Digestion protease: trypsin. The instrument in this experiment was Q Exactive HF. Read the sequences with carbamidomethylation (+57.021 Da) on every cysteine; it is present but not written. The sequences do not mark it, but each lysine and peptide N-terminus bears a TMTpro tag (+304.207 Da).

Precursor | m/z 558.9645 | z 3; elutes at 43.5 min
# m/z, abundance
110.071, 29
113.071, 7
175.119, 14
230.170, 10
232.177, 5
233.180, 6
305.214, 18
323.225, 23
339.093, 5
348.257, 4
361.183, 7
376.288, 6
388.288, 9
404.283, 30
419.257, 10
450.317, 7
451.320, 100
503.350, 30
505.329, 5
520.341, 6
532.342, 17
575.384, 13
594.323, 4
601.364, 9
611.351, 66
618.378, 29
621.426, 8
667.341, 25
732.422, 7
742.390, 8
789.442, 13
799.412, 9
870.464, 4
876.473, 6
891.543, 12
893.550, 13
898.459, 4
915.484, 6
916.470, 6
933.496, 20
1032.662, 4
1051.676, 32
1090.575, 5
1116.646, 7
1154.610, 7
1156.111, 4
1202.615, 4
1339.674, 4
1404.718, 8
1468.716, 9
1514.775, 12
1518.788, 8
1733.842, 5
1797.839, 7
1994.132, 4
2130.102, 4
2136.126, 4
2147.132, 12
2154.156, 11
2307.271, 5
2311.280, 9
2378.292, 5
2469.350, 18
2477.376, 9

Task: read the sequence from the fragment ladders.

With a charge of 3+, the precursor at m/z 558.9645 amounts to 1673.872 Da as a neutral molecule.

For the y series, read from the C-terminus and start from water plus a proton (19.018):
y1 451.320: +432.302 = K(+304.21)
y2 611.351: +160.031 = C(+57.02)
y3 742.390: +131.039 = M
y4 799.412: +57.022 = G
The gap from the last y ion to the whole peptide (MH+) is 875.47, which corresponds to a stretch of undetermined residues

b ladder, starting at 1.007 for a proton, read from the N-terminus:
b1 404.283: +403.276 = V with the terminal +304.21
b2 503.350: +99.067 = V
b3 618.378: +115.028 = D
b4 732.422: +114.044 = N
b5 789.442: +57.020 = G
b6 876.473: +87.031 = S
b7 933.496: +57.023 = G
Remaining mass between the last b ion and MH+ - H2O: 723.37 = a stretch of undetermined residues

Record: peptide VVDNGSGMCK, matched; mass 1673.873 Da, calculated.

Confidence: confident
Annotated peaks:
* 451.320 = y1
* 611.351 = y2
* 404.283 = b1
* 503.350 = b2
* 618.378 = b3
* 933.496 = b7
* 305.214 = intact tag
* 789.442 = b5
* 799.412 = y4
* 742.390 = y3
* 732.422 = b4
* 876.473 = b6
* 376.288 = a1
* 915.484 = b7-H2O
* 916.470 = b7-NH3
* 594.323 = y2-NH3